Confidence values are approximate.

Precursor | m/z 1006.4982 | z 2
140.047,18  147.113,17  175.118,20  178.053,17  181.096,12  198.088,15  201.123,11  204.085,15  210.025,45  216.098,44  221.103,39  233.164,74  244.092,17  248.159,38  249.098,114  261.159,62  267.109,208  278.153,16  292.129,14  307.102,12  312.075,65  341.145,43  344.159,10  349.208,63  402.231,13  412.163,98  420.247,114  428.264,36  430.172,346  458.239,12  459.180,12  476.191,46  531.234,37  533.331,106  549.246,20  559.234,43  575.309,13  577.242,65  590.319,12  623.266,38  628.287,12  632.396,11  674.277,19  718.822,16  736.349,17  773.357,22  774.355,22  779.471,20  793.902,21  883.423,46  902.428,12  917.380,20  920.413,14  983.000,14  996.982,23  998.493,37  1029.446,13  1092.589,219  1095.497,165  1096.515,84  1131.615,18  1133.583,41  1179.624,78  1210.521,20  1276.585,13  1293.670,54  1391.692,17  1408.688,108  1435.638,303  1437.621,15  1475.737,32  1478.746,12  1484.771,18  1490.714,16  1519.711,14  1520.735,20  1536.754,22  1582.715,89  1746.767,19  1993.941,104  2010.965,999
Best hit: FLSQQDNSPTDFVIATTK, probability 99%
Precursor mass error: -4.0 ppm | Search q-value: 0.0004 | Source protein: Vacuolar protein sorting-associated protein 33A (NEMVEDRAFT_v1g95934, A7RWL2) | Measured neutral mass: 2010.982 Da | Stretches of unproven order: F1-L2, S3-Q4, P9-D11
Ions assigned: y1 147.113, a2 233.164, y2 248.159, b2 261.159, int. SQQ 344.159, y3 349.208, y4-H2O 402.231, y4 420.247, b4-H2O 458.239, int. SQQD 459.180, y5 533.331, y11++ 590.319, y6 632.396, y7 779.471, b8 920.413, y10 1092.589, y11 1179.624, y12 1293.670, y13 1408.688, y14-NH3 1519.711, y14 1536.754

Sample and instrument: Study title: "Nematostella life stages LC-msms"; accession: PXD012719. Taxonomy: Nematostella vectensis. Digest: trypsin. Instrument: Q Exactive. The software merged each recognised isotope cluster into one peak at charge 1.